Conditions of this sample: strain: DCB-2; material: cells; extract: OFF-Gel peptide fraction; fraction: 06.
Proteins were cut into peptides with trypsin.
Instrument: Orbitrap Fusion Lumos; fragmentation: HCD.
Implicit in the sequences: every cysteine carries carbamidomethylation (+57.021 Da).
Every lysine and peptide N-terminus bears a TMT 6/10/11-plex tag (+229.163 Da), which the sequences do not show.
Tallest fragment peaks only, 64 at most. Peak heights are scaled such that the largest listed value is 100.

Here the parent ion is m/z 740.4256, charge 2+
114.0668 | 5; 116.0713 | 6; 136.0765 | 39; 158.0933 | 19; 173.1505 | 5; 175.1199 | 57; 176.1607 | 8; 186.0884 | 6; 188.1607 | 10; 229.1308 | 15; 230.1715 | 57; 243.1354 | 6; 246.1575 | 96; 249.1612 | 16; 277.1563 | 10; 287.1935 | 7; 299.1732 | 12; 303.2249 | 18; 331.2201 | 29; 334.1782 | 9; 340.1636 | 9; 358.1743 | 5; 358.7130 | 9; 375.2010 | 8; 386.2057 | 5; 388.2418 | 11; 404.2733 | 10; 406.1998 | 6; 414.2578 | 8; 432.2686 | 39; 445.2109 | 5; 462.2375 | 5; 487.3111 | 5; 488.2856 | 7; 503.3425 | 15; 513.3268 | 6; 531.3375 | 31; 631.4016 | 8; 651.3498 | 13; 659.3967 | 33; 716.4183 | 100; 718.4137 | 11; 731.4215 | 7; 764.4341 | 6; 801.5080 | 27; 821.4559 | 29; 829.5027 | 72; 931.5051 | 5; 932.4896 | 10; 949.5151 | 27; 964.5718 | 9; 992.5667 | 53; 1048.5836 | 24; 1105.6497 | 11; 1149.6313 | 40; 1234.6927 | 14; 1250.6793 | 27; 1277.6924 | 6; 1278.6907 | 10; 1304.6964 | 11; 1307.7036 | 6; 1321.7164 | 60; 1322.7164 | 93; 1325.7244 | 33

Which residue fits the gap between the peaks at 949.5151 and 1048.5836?
The gap amounts to 99.0685; the matching residue is valine (V) at residue mass 99.0684.

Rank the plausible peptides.
* TTVQGIYIEAR | 0.99

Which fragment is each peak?
136.0765 [Y immonium] | 158.0933 [y1-NH3] | 175.1199 [y1] | 186.0884 [internal-QG] | 229.1308 [y2-NH3] | 230.1715 [intact tag] | 243.1354 [internal-IE] | 246.1575 [y2] | 249.1612 [internal-IY-CO] | 277.1563 [internal-IY] | 299.1732 [internal-QGI] | 303.2249 [a1] | 331.2201 [b1] | 334.1782 [internal-GIY] | 358.1743 [y3-NH3] | 375.2010 [y3] | 386.2057 [internal-TVQG] | 404.2733 [a2] | 406.1998 [internal-YIE] | 414.2578 [b2-H2O] | 432.2686 [b2] | 462.2375 [internal-QGIY] | 488.2856 [y4] | 503.3425 [a3] | 513.3268 [b3-H2O] | 531.3375 [b3] | 631.4016 [a4] | 651.3498 [y5] | 659.3967 [b4] | 716.4183 [b5] | 731.4215 [parent-H2O(2+)] | 764.4341 [y6] | 801.5080 [a6] | 821.4559 [y7] | 829.5027 [b6] | 931.5051 [y8-H2O] | 932.4896 [y8-NH3] | 949.5151 [y8] | 964.5718 [a7] | 992.5667 [b7] | 1048.5836 [y9] | 1105.6497 [b8] | 1149.6313 [y10] | 1234.6927 [b9]

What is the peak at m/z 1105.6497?
You are looking at b8 at m/z 1105.6497, which corresponds to the first 8 residues (TTVQGIYI), charge 1+.

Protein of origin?
UPF0251 protein Dhaf_1981 (Dhaf_1981, B8FRA6), residues 64 to 74.